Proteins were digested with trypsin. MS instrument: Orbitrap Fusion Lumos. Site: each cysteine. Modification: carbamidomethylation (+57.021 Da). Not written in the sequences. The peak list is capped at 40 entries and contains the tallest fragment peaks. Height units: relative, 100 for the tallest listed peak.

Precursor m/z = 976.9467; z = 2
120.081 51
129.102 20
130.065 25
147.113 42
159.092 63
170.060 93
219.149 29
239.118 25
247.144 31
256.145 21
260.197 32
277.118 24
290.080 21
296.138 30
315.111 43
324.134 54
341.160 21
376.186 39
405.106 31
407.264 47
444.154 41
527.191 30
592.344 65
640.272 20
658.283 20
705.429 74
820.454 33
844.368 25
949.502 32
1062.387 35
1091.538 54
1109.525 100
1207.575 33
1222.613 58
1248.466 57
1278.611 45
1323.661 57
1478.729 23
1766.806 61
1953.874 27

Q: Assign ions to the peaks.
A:
- 147.113: y1+ +K
- 260.197: y2+ +I
- 407.264: y3+ +F
- 592.344: y5+ +GQ
- 705.429: y6+ +L
- 820.454: y7+ +D
- 949.502: y8+ +E
- 1109.525: y9+ +C
- 1222.613: y10+ +L
- 1323.661: y11+ +T
- 1766.806: y15+
- 341.160: b3+ +WPG
- 844.368: b7+
- 1248.466: b10+ +CED
- 129.102: y1-H2O+
- 256.145: a2+
- 290.080: CE internal
- 315.111: PGC internal
- 405.106: CED internal
- 444.154: PGCE internal
- 658.283: PGCETL internal
- 120.081: F immonium
- 159.092: W immonium

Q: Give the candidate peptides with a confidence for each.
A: WPGCETLCEDLGQFIK
How sure: 0.99

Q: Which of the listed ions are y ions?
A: y1, y2, y3, y5, y6, y7, y8, y9, y10, y11 and y15.